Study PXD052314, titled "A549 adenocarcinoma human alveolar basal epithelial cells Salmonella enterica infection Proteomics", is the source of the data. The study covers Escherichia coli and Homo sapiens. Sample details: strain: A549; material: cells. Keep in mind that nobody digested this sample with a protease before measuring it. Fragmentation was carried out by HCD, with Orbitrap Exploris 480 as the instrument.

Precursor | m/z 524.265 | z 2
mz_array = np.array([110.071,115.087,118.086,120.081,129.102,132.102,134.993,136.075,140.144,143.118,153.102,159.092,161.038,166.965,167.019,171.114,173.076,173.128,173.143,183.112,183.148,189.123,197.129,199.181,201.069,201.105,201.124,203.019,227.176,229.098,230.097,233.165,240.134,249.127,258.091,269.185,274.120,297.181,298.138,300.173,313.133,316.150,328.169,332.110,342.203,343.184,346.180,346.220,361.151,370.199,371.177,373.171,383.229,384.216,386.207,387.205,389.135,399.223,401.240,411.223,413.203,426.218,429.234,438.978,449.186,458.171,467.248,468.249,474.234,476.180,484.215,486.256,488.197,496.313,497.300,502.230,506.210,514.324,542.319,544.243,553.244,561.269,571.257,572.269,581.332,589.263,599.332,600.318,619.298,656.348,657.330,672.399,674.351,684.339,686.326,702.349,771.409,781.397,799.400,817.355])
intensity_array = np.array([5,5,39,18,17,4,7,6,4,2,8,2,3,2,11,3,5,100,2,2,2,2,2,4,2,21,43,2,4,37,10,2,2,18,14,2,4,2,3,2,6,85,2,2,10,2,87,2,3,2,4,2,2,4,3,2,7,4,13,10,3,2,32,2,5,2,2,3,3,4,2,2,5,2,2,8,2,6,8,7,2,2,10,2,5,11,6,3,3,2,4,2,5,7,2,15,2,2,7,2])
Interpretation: SLDLIGCPMV 99%
Modifications: none
Theoretical neutral mass: 1046.5140 Da
Matched intensity: 64%
Bond coverage: 8 of 9
Organism: Homo sapiens
Neutral mass: 1046.515 Da
Order not fixed by the main ion series: S1-L2
Explained peaks: [(118.086, "y_1"), (249.127, "y_2"), (346.180, "y_3"), (449.186, "y_4"), (506.210, "y_5"), (619.298, "y_6"), (201.124, "b_2"), (316.150, "b_3"), (429.234, "b_4"), (542.319, "b_5"), (702.349, "b_7"), (799.400, "b_8"), (328.169, "y_3-H2O"), (183.112, "b_2-H2O"), (298.138, "b_3-H2O"), (411.223, "b_4-H2O"), (581.332, "b_6-H2O"), (684.339, "b_7-H2O"), (781.397, "b_8-H2O"), (173.128, "a_2"), (401.240, "a_4"), (514.324, "a_5"), (674.351, "a_7"), (771.409, "a_8"), (143.118, "internal-IG-CO"), (161.038, "internal-GC"), (171.114, "internal-IG"), (173.076, "internal-CP-CO"), (199.181, "internal-LI-CO"), (201.069, "internal-CP"), (227.176, "internal-LI"), (258.091, "internal-GCP"), (274.120, "internal-IGC"), (332.110, "internal-CPM"), (342.203, "internal-LDL"), (371.177, "internal-IGCP"), (387.205, "internal-LIGC"), (399.223, "internal-DLIG")]